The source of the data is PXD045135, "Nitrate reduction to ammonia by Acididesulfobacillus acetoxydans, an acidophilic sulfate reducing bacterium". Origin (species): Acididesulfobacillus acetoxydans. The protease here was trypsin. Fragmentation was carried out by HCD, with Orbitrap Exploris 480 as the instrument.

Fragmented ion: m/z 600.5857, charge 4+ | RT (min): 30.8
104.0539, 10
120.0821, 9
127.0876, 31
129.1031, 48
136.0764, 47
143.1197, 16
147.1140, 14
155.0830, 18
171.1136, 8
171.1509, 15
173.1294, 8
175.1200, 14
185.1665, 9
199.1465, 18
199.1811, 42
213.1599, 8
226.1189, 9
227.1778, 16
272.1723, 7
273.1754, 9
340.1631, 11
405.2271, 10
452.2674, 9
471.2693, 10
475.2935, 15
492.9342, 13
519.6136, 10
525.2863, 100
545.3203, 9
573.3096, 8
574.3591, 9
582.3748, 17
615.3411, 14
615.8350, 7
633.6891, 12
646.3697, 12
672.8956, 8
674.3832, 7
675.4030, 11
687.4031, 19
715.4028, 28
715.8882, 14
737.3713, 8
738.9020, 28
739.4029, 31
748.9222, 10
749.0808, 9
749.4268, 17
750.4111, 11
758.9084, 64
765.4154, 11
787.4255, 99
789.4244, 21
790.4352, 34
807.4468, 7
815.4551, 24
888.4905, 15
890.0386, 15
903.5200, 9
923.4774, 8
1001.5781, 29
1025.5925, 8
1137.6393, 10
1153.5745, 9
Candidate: GPANPEVKEKVLAYLDTVEKAK, fairly confident
Modifications: none | Formula: C108H179N27O34 | Cleavages seen: 10 of 21 | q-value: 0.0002 | Protein: MarR-type HTH domain (DEACI_0670, A0A8S0WW30) | Residues the ladder does not order: G1-P2, P5-L12, A13-Y14, E19-A21
Peak labels: 127.0876 a_2, 129.1031 y_1-H2O, 136.0764 Imm-Y, 147.1140 y_1, 155.0830 b_2, 226.1189 b_3, 340.1631 b_4, 452.2674 y_8 2+, 475.2935 y_4, 525.2863 y_9-NH3 2+, 574.3591 y_5, 675.4030 y_6, 687.4031 y_18 3+, 748.9222 b_14 2+, 749.0808 y_20 3+, 749.4268 b_14 2+ isotope, 790.4352 y_7, 903.5200 y_8, 1137.6393 y_10